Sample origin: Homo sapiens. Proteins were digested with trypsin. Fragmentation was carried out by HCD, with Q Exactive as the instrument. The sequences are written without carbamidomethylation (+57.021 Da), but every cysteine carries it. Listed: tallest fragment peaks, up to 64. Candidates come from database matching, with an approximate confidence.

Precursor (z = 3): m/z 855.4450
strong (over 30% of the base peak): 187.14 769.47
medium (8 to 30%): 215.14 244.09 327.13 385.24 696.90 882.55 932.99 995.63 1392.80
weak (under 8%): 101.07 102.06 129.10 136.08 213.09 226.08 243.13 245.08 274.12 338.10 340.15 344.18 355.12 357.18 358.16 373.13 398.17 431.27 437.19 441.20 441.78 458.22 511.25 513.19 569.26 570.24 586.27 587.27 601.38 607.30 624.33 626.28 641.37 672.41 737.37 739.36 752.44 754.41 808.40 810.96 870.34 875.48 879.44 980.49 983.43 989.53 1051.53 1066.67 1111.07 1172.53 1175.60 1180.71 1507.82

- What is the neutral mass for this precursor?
  The neutral mass is 2563.313 Da, from (m/z − 1.00728) × 3.

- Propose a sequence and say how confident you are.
  TLENELDELDPDNALLPAGLRQK 0.99

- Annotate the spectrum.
  y_3 431.27 | y_5 601.38 | y_6 672.41 | y_7 769.47 | y_7(2+) 385.24 | y_8 882.55 | y_8(2+) 441.78 | y_9 995.63 | y_10 1066.67 | y_11 1180.71 | y_13 1392.80 | y_13(2+) 696.90 | y_14 1507.82 | y_14(2+) 754.41 | y_15(2+) 810.96 | y_16(2+) 875.48 | y_17(2+) 932.99 | y_18(2+) 989.53 | y_20(2+) 1111.07 | y_21(2+) 1175.60 | b_2 215.14 | b_3 344.18 | b_4 458.22 | b_5 587.27 | b_10 1172.53 | y_1-H2O 129.10 | y_7-NH3 752.44 | b_4-NH3 441.20 | b_5-H2O 569.26 | b_5-NH3 570.24 | a_2 187.14 | DP internal 213.09 | EN-H2O internal 226.08 | LE internal 243.13 | EN internal 244.09 | DE internal 245.08 | PDN internal 327.13 | ELD-H2O internal 340.15 | ENE-H2O internal 355.12 | LEN internal 357.18 | ELD internal 358.16 | ENE internal 373.13 | PDNA internal 398.17 | PDNAL internal 511.25 | PDNALL internal 624.33 | Q immonium 101.07 | E immonium 102.06